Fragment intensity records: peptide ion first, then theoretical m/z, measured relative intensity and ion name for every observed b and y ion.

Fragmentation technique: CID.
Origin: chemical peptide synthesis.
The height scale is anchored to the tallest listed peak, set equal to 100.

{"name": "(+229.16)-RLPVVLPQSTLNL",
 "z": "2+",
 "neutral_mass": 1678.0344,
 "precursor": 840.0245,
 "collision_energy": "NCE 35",
 "peaks": {"386.271": [5, "b1"],"454.318": [3, "b6^2"],"499.355": [6, "b2"],"502.845": [1, "b7^2"],"547.309": [3, "y5"],"566.874": [8, "b8^2"],"596.408": [3, "b3"],"610.390": [10, "b9^2"],"660.914": [19, "b10^2"],"675.367": [4, "y6"],"695.477": [13, "b4"],"717.456": [25, "b11^2"],"772.420": [38, "y7"],"774.477": [100, "b12^2"],"794.545": [27, "b5"],"885.504": [8, "y8"],"907.629": [61, "b6"],"1004.682": [1, "b7"],"1132.740": [6, "b8"],"1180.694": [4, "y11"],"1219.772": [4, "b9"],"1320.820": [3, "b10"],"1433.904": [4, "b11"]}}

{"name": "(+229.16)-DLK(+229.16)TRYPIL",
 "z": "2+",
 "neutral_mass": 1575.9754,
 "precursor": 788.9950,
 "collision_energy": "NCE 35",
 "peaks": {"342.239": [1, "y3"],"345.197": [9, "b1"],"458.281": [3, "b2"],"505.302": [3, "y4"],"536.848": [17, "b5^2"],"560.358": [8, "y7^2"],"616.900": [100, "y8^2"],"618.379": [15, "b6^2"],"661.403": [3, "y5"],"666.906": [10, "b7^2"],"723.448": [30, "b8^2"],"762.451": [7, "y6"],"815.539": [4, "b3"],"916.587": [2, "b4"],"1072.688": [3, "b5"],"1119.709": [5, "y7"],"1232.793": [10, "y8"],"1235.751": [2, "b6"]}}

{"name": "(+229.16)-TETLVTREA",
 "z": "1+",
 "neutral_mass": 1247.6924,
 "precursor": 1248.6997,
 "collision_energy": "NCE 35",
 "peaks": {"460.260": [11, "b2"],"476.246": [7, "y4"],"561.308": [28, "b3"],"575.315": [5, "y5"],"674.392": [59, "b4"],"688.399": [10, "y6"],"773.461": [90, "b5"],"789.446": [100, "y7"],"874.508": [33, "b6"],"918.489": [9, "y8"],"1030.609": [50, "b7"],"1159.652": [70, "b8"]}}

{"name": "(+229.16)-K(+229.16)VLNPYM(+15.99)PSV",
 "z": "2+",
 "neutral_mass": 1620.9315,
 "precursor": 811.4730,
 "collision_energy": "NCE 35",
 "peaks": {"302.171": [10, "y3"],"449.206": [4, "y4"],"505.842": [3, "b5^2"],"587.428": [27, "b1"],"660.891": [100, "b7^2"],"686.497": [3, "b2"],"709.323": [11, "y6"],"752.934": [16, "b9^2"],"799.581": [7, "b3"],"913.624": [31, "b4"],"1173.740": [11, "b6"],"1320.775": [25, "b7"]}}

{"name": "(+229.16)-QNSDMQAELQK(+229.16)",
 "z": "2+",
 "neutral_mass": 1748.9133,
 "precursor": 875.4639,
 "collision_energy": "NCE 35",
 "peaks": {"358.229": [13, "b1"],"376.276": [25, "y1"],"472.272": [10, "b2"],"473.282": [2, "y6^2"],"504.334": [19, "y2"],"559.304": [8, "b3"],"617.418": [39, "y3"],"674.331": [100, "b4"],"746.461": [19, "y4"],"805.371": [16, "b5"],"817.498": [28, "y5"],"933.430": [27, "b6"],"945.557": [12, "y6"],"1004.467": [17, "b7"],"1076.597": [82, "y7"],"1133.509": [40, "b8"],"1191.624": [12, "y8"],"1246.594": [20, "b9"],"1278.656": [12, "y9"],"1374.652": [27, "b10"],"1392.699": [29, "y10"]}}

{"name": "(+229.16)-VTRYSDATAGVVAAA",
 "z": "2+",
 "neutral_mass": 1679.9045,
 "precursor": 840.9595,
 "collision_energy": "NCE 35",
 "peaks": {"562.301": [2, "b8^2"],"586.387": [1, "b3"],"597.819": [4, "b9^2"],"626.330": [37, "b10^2"],"675.864": [82, "b11^2"],"725.399": [100, "b12^2"],"730.409": [2, "y9"],"749.451": [1, "b4"],"760.917": [82, "b13^2"],"796.436": [78, "b14^2"],"951.510": [11, "b6"],"1022.547": [2, "b7"],"1123.594": [3, "b8"],"1194.632": [4, "b9"],"1251.653": [5, "b10"],"1350.721": [9, "b11"],"1352.680": [2, "y14"],"1449.790": [3, "b12"]}}

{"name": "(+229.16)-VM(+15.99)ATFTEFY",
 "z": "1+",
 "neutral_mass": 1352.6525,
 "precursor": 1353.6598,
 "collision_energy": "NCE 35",
 "peaks": {"476.274": [5, "b2"],"547.311": [7, "b3"],"648.359": [13, "b4"],"795.427": [23, "b5"],"878.393": [4, "y7"],"896.475": [23, "b6"],"1025.428": [87, "y8"],"1172.586": [100, "b8"]}}

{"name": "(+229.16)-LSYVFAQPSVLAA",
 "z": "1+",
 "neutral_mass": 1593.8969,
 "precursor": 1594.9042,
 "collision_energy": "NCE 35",
 "peaks": {"593.350": [11, "b3"],"692.418": [21, "b4"],"839.486": [26, "b5"],"910.524": [31, "b6"],"1038.582": [100, "b7"],"1135.635": [1, "b8"],"1222.667": [6, "b9"],"1321.735": [16, "b10"],"1434.819": [27, "b11"],"1505.857": [23, "b12"]}}

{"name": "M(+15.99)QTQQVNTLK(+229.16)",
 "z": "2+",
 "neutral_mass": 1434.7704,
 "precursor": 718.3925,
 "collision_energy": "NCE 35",
 "peaks": {"276.101": [15, "b2"],"376.276": [100, "y1"],"377.149": [19, "b3"],"489.360": [38, "y2"],"505.208": [12, "b4"],"530.322": [42, "y7^2"],"580.845": [4, "y8^2"],"590.407": [35, "y3"],"633.266": [54, "b5"],"644.875": [8, "y9^2"],"732.334": [23, "b6"],"803.519": [54, "y5"],"846.377": [12, "b7"],"931.577": [50, "y6"],"947.425": [12, "b8"],"1059.636": [27, "y7"],"1060.509": [35, "b9"],"1160.684": [27, "y8"]}}